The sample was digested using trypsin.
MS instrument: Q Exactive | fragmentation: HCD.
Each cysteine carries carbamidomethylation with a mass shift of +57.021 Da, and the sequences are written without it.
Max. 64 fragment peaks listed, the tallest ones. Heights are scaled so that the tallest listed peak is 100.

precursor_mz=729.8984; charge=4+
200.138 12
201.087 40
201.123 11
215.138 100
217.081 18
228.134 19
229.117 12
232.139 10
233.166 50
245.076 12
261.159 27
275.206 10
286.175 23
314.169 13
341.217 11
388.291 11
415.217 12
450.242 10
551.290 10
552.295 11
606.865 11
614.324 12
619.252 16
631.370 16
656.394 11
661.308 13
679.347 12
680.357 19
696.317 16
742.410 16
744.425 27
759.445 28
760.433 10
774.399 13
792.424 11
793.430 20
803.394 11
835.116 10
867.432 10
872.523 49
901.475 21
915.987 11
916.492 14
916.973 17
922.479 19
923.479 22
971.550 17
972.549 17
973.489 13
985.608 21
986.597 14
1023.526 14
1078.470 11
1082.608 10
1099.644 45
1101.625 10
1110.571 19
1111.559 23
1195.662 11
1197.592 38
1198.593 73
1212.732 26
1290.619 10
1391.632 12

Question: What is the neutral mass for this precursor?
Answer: It is 2915.564 Da, since (m/z − 1.00728) × 4 gives that value.

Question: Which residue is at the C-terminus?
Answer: Residue: lysine (K).

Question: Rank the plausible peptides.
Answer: TLAEIDSDKLGFADEVLNLIQQDLKK
Estimated confidence: 90%

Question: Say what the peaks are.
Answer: {"215.138": "b2", "275.206": "y2", "286.175": "b3", "314.169": "int(LAE)", "341.217": "int(LNL)", "388.291": "y3", "415.217": "b4", "606.865": "y10++", "631.370": "y5", "656.394": "y11++", "742.410": "y6-NH3", "759.445": "y6", "803.394": "b15++", "872.523": "y7", "901.475": "y24+++", "915.987": "y16++", "916.492": "y16++ isotope", "972.549": "y17++", "973.489": "b9", "985.608": "y8", "1082.608": "y9-NH3", "1099.644": "y9", "1212.732": "y10"}

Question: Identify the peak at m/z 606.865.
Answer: m/z 606.865 is identified as y10++, representing the last 10 residues (LNLIQQDLKK), charge 2+.